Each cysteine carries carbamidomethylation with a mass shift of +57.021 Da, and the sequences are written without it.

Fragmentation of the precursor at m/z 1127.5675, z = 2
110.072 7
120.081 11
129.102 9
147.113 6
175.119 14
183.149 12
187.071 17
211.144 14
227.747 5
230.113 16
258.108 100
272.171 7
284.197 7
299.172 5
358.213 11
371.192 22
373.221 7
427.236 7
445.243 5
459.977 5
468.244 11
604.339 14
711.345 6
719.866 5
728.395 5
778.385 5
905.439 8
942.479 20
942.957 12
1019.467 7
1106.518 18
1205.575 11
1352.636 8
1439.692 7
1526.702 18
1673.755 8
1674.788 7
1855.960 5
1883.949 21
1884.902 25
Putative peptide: (fo)-SAALPIFSSFVSNWDEATKR, 0.85 or anything else, 0.15
Modifications: formylation on the N-terminus; Elemental formula: C102H152N26O32; Calculated monoisotopic mass: 2253.1066 Da; Precursor mass error: +6.1 ppm; Intensity explained: 73%; Cleavages seen: 12 of 19; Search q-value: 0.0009; From protein: Ribosomal L1 domain-containing protein 1 (RSL1D1, O76021); Residues: 258-277; Taxon: Homo sapiens
Annotated peaks: 120.081 F immonium, 175.119 y1, 183.149 int(LP-CO), 187.071 b2, 211.144 int(LP), 230.113 a3, 258.108 b3, 358.213 int(PIF), 371.192 b4, 445.243 int(PIFS), 468.244 b5, 604.339 y5, 711.345 y12-H2O^2, 728.395 b7, 905.439 y7, 942.479 y16^2, 1106.518 y9, 1205.575 y10, 1352.636 y11, 1439.692 y12, 1526.702 y13, 1883.949 y16

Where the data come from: Species: Homo sapiens. Sample details: strain: VCaP; material: prostate cancer cell line. Digestion was done with trypsin. Fragmentation was carried out by HCD, with Q Exactive Plus as the instrument.